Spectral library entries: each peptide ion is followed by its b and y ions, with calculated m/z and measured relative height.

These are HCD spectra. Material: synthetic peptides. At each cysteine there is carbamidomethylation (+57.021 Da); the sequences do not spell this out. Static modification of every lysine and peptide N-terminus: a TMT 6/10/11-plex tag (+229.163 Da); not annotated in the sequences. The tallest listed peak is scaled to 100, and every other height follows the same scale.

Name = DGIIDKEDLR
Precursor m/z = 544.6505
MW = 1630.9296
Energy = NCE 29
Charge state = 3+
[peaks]
743.41 | 6 "b5"
729.42 | 4 "b9++"
672.87 | 100 "b8++"
644.38 | 19 "y9++"
628.39 | 1 "b4"
615.87 | 2 "y8++"
615.36 | 4 "b7++"
550.84 | 2 "b6++"
515.30 | 2 "b3"
445.27 | 10 "y5++"
403.23 | 2 "y3"
345.20 | 25 "b1"
288.20 | 77 "y2"
175.12 | 8 "y1"
$$$$

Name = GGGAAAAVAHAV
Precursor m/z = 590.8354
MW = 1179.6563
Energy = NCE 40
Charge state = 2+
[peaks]
855.49 | 50 "b9"
784.45 | 50 "b8"
685.38 | 100 "b7"
614.35 | 58 "b6"
543.31 | 28 "b5"
532.30 | 2 "b11++"
496.78 | 5 "b10++"
472.27 | 10 "b4"
401.23 | 2 "b3"
397.22 | 3 "y4"
344.21 | 2 "b2"
326.18 | 19 "y3"
287.19 | 2 "b1"
189.12 | 2 "y2"
$$$$

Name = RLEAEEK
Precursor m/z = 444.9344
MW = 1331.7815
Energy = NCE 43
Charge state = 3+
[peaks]
957.52 | 6 "b6"
828.48 | 11 "b5"
705.40 | 20 "y4"
699.44 | 7 "b4"
634.36 | 17 "y3"
628.40 | 13 "b3"
505.32 | 52 "y2"
499.36 | 8 "b2"
479.26 | 21 "b6++"
414.74 | 16 "b5++"
386.27 | 21 "b1"
376.28 | 100 "y1"
350.22 | 8 "b4++"
314.70 | 38 "b3++"
253.16 | 5 "y2++"
250.18 | 5 "b2++"
193.64 | 33 "b1++"
$$$$